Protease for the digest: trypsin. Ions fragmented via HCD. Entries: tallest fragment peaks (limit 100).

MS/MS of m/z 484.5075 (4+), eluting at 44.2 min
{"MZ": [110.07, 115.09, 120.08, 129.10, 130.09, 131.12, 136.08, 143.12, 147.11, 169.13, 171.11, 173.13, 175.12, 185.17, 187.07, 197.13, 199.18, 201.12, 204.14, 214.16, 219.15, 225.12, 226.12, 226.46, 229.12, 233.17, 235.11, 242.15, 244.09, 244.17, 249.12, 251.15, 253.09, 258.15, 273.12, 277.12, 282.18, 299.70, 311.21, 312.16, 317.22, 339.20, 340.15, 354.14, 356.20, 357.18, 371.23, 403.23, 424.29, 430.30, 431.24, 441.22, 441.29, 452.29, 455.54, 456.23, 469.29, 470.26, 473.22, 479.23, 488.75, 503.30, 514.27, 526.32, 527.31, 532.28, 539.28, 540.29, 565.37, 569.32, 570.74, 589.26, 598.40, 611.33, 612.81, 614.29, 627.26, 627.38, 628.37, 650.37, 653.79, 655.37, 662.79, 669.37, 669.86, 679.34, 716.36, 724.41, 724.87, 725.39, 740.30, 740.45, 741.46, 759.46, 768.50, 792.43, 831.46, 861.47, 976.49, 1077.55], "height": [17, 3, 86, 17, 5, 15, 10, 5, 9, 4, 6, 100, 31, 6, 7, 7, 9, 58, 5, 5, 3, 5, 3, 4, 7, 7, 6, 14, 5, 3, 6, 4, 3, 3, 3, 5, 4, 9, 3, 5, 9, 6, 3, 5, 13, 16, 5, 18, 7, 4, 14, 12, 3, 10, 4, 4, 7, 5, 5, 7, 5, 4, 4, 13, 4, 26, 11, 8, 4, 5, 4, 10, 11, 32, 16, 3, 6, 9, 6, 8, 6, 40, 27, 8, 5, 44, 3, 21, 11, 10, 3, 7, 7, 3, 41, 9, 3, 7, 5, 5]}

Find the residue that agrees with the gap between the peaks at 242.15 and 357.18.
Peak-to-peak difference 115.03; matches aspartate (D), residue mass 115.03.

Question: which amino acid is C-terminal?
Arginine, written R.

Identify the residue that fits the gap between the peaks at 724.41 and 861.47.
The gap comes to 137.06. The residue that fits is histidine (H), residue mass 137.06.

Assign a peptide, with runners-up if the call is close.
LQDIQLFTDHLAVHER
Chance of being right: 0.99

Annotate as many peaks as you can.
110.07,imm. H
120.08,imm. F
175.12,y1
214.16,a2
225.12,b2-NH3
242.15,b2
340.15,b3-NH3
354.14,int(TDH)
357.18,b3
431.24,y7(2+)
441.22,y3
470.26,b4
488.75,y8(2+)
539.28,y9(2+)
540.29,y4
611.33,y5
612.81,y10(2+)
724.41,y6
724.87,y12-NH3(2+)
861.47,y7
976.49,y8
1077.55,y9
Probably co-isolated: RAQLGEIFELDR (3+, m/z 482.93): b3 356.20, y3 403.23, b4 469.29, b5 526.32, y4 532.28, y5 679.34, y6 792.43